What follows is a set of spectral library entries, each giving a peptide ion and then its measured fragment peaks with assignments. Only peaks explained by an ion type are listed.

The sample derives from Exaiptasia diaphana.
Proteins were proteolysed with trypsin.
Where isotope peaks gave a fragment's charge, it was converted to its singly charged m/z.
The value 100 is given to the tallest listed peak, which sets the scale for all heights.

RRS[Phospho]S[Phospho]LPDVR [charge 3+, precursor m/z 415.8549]
BEGIN PEAKS
[157.109,4] = b2^2+
[175.119,12] = y1
[191.619,13] = b3-H3PO4^2+
[240.608,14] = b3^2+
[243.637,4] = y4^2+
[257.161,2] = y2-NH3
[274.187,100] = y2
[324.107,2] = b4^2+
[383.196,10] = prec-H3PO4^3+
[437.699,14] = b7-H3PO4^2+
[486.267,22] = y4
[486.689,7] = b7^2+
[549.229,40] = b4-H3PO4
[599.351,6] = y5
[662.313,13] = b5-H3PO4
[668.373,7] = y6-H3PO4
END PEAKS
Reliability: 99%

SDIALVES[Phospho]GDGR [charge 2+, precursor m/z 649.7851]
BEGIN PEAKS
[157.134,8] = internal IA-CO
[185.129,16] = internal IA
[203.066,20] = b2
[232.140,35] = y2
[298.212,11] = internal IAL
[316.150,79] = b3
[359.192,8] = a4
[369.176,12] = b4-H2O
[387.187,82] = b4
[404.190,13] = y4
[473.209,14] = y5-H3PO4
[500.271,30] = b5
[571.185,12] = y5
[602.253,85] = y6-H3PO4
[700.234,19] = y6
[701.322,100] = y7-H3PO4
[799.296,67] = y7
[814.407,67] = y8-H3PO4
[885.445,71] = y9-H3PO4
[912.383,75] = y8
[983.417,77] = y9
END PEAKS
Reliability: 99%

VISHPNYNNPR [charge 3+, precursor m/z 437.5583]
BEGIN PEAKS
[110.072,43] = Imm-H
[175.120,7] = y1
[185.166,15] = a2
[197.104,7] = internal SH-CO
[207.089,3] = internal SH-H2O
[212.104,1] = internal PN
[225.099,27] = internal SH
[255.145,2] = y2-NH3
[272.173,8] = y2
[369.191,2] = y3-NH3
[500.259,1] = y4
[506.241,1] = y8^2+
[663.325,2] = y5
[777.365,7] = y6
[857.394,7] = y7-NH3
[874.419,100] = y7
END PEAKS
Reliability: 99%

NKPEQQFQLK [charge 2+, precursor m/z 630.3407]
BEGIN PEAKS
[129.102,18] = y1-H2O
[147.113,2] = y1
[209.092,13] = internal PE-H2O
[225.135,3] = b2-H2O
[226.119,18] = b2-NH3
[227.102,1] = internal PE
[243.145,8] = b2
[260.196,3] = y2
[920.483,2] = y7
[1017.535,100] = y8
[1145.630,6] = y9
[1259.674,37] = prec
END PEAKS
Reliability: 99%

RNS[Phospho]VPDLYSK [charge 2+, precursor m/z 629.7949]
BEGIN PEAKS
[129.102,4] = y1-H2O
[130.086,2] = y1-NH3
[136.076,5] = Imm-Y
[147.113,4] = y1
[216.134,2] = y2-H2O
[234.145,10] = y2
[271.152,2] = b2
[340.173,4] = b3-H3PO4
[397.207,3] = y3
[438.149,1] = b3
[439.241,12] = b4-H3PO4
[510.292,7] = y4
[620.794,2] = prec-H2O^2+
[651.321,5] = b6-H3PO4
[722.372,7] = y6
[749.297,5] = b6
[764.406,3] = b7-H3PO4
[821.441,4] = y7
[862.380,8] = b7
[927.469,6] = b8-H3PO4
[997.455,1] = a8
[1014.496,2] = b9-H3PO4
[1025.445,7] = b8
[1094.462,3] = b9-H2O
[1112.472,1] = b9
[1258.580,100] = prec
END PEAKS
Reliability: 99%

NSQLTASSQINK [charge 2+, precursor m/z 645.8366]
BEGIN PEAKS
[129.103,44] = y1-H2O
[130.087,6] = y1-NH3
[147.113,13] = y1
[174.087,21] = a2
[184.072,5] = b2-H2O
[185.056,4] = b2-NH3
[197.129,5] = internal LT-H2O
[198.087,4] = internal SQ-H2O
[202.083,29] = b2
[214.155,5] = internal QL-CO
[215.139,4] = internal LT
[216.099,33] = internal SQ
[242.150,10] = internal QL
[244.129,15] = y2-NH3
[261.156,46] = y2
[285.120,11] = internal SSQ-H2O
[303.131,14] = internal SSQ
[312.132,23] = b3-H2O
[313.116,20] = b3-NH3
[330.142,72] = b3
[374.241,30] = y3
[425.217,5] = b4-H2O
[443.225,6] = b4
[589.333,25] = y5
[676.364,44] = y6
[747.402,58] = y7
[830.435,9] = y8-H2O
[848.449,100] = y8
[961.532,53] = y9
[1072.569,6] = y10-NH3
END PEAKS
Reliability: 99%